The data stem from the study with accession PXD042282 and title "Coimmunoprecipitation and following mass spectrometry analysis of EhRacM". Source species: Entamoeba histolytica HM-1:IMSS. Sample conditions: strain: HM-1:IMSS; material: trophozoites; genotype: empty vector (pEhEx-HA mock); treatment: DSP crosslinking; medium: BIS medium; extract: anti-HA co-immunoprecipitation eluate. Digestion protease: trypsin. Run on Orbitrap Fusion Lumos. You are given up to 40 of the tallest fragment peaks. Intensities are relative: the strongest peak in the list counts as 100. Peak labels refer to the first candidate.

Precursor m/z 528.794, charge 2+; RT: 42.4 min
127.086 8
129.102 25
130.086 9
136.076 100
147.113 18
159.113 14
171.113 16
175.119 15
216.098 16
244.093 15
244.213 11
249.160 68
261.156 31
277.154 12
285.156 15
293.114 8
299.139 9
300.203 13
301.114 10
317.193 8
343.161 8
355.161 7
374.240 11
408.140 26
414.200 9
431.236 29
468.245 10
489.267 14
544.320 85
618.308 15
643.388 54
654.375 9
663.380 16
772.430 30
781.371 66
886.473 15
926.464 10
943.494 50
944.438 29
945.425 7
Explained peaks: 175.119 (y1), 317.193 (y3), 431.236 (y4), 544.320 (y5), 643.388 (y6), 772.430 (y7), 886.473 (y8), 943.494 (y9), 171.113 (b2), 285.156 (b3), 414.200 (b4), 926.464 (y9-17), 301.114 (int(GNE)), 343.161 (int(NEV))
Best candidate: LGNEVLNAAR (99%)
Molecular formula: C44H77N15O15
Calculated monoisotopic mass: 1055.5724 Da
Share of listed intensity explained: 38%
Species: Entamoeba histolytica
Precursor neutral mass: 1055.573 Da
Residues whose order the peaks leave open: none
Looks chimeric with: IYYEDINK (2+), giving 147.113 (y1), 261.156 (y2), 277.154 (b2), 374.240 (y3), 489.267 (y4), 618.308 (y5), 781.371 (y6), 944.438 (y7)